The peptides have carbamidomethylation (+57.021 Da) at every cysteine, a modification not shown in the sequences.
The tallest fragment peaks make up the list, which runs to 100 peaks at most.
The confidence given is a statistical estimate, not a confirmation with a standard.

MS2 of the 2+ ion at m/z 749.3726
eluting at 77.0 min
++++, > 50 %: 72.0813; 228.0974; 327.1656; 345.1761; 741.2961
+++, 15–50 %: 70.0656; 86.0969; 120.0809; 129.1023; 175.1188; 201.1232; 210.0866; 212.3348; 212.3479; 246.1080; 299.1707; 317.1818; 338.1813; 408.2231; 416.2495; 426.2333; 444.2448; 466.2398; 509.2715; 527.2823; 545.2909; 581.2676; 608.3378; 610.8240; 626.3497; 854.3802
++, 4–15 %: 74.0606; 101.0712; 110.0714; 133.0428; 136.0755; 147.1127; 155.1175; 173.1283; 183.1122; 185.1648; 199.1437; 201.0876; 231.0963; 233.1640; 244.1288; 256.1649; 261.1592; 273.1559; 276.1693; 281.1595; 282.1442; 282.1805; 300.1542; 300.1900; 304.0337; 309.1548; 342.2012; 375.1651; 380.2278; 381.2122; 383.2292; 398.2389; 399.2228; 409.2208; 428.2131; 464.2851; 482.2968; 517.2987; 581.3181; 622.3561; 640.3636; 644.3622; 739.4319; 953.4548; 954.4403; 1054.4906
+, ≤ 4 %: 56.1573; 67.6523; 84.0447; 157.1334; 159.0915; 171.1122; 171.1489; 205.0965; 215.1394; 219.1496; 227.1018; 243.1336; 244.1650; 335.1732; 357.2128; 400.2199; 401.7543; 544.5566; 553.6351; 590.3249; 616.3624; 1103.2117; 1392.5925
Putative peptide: GSTVVTVLCDGAYR
Posterior probability: 0.99
PTMs: only the fixed ones | Formula: C63H104N18O22S | Cleavages seen: 11 of 13 | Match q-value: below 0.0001 | Protein: Cysteine synthase 1 (CNAG_05028, J9VJ90) | Protein positions: 327-340 | Taxon: Cryptococcus neoformans | Neutral mass: 1496.731 Da
Interpreted peaks: 72.0813: Imm-V | 74.0606: Imm-T | 86.0969: Imm-L/I | 133.0428: Imm-C(cam) | 136.0755: Imm-Y | 171.1489: VV-CO internal | 173.1283: TV-CO internal | 175.1188: y1 | 183.1122: TV-H2O internal | 199.1437: VV internal | 201.1232: TV internal | 228.0974: b3-H2O | 246.1080: b3 | 282.1805: TVV-H2O internal | 300.1900: TVV internal | 317.1818: a4 | 327.1656: b4-H2O | 338.1813: y2 | 345.1761: b4 | 409.2208: y3 | 416.2495: a5 | 426.2333: b5-H2O | 444.2448: b5 | 466.2398: y4 | 517.2987: a6 | 527.2823: b6-H2O | 545.2909: b6 | 581.2676: y5 | 616.3624: a7 | 626.3497: b7-H2O | 644.3622: b7 | 739.4319: b8-H2O | 741.2961: y6 | 854.3802: y7 | 953.4548: y8 | 1054.4906: y9

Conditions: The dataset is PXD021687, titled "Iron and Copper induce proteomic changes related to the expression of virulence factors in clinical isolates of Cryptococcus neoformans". Derived from Cryptococcus neoformans VNI. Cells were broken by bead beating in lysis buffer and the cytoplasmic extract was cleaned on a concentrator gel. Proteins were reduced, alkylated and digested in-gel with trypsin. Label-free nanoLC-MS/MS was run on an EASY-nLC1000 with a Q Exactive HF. The protease used was trypsin. MS used: Q Exactive HF.